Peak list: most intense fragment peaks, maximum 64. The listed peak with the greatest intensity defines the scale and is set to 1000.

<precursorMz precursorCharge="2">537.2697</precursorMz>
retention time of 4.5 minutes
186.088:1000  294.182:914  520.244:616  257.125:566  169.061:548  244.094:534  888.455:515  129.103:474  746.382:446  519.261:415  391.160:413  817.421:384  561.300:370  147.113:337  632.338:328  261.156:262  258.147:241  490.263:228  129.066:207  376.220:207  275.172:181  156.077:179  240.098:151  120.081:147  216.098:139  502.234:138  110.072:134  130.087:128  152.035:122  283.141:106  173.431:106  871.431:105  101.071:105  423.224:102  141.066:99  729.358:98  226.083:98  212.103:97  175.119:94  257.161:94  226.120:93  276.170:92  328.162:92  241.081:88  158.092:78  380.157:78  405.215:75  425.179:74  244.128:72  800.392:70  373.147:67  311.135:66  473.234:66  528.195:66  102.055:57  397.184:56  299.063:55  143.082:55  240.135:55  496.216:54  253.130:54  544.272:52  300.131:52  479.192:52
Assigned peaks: 147.113 y1; 275.172 y2; 376.220 y3; 490.263 y4; 561.300 y5; 632.338 y6; 746.382 y7; 817.421 y8; 888.455 y9; 186.088 b2; 257.125 b3; 328.162 b4; 129.103 y1-H2O; 130.087 y1-NH3; 257.161 y2-H2O; 258.147 y2-NH3; 473.234 y4-NH3; 544.272 y5-NH3; 729.358 y7-NH3; 800.392 y8-NH3; 871.431 y9-NH3; 169.061 b2-NH3; 240.098 b3-NH3; 311.135 b4-NH3; 425.179 b5-NH3; 496.216 b6-NH3; 158.092 a2; 143.082 int AA; 216.098 int NT; 101.071 Imm-Q
Hits:
1) GQAANAANTQK | almost certain
Mods: none
Precursor mass error: -1.2 ppm
Bond coverage: 9 of 10
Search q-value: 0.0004
Observed mass: 1072.525 Da

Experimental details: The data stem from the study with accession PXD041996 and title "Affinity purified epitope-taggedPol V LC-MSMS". Sample: Arabidopsis thaliana. Sample conditions: strain: T87 cell line; material: cultured cells; genotype: stably expressing 3xFLAG-10xHis-NRPE1 and GFP; extract: anti-FLAG affinity purified Pol V complex; medium: JPL3 medium. The digesting enzyme was trypsin. Fragmentation was carried out by HCD, with Q Exactive as the instrument.